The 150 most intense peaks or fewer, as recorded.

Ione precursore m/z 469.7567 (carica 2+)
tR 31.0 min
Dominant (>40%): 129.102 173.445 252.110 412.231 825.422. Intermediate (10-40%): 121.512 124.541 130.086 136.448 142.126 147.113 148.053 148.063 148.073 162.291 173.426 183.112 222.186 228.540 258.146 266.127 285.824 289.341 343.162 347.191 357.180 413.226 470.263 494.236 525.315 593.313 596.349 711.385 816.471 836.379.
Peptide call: LNDALHQK
Estimated confidence: 99%
Modified residues: none; Calculated mass: 937.4981 Da; Share of listed intensity explained: 40%; Cleavages seen: 6 of 7; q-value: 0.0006; Taxon: Mus musculus; Observed mass: 937.499 Da; Residues whose order the peaks leave open: H6-Q7
Annotation: y1-H2O = 129.102; y7 = 825.422; y3 = 412.231; y1 = 147.113; y1-NH3 = 130.086; y5 = 596.349; y2-NH3 = 258.146; y6 = 711.385; y6-H2O(2+) = 347.191; y4 = 525.315; b3 = 343.162

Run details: The material is from Mus musculus. Sample details: material: testis lysate; treatment: SLX/SLXL1 antibody immunoprecipitation. Cleaved with trypsin. Fragmentation method: HCD.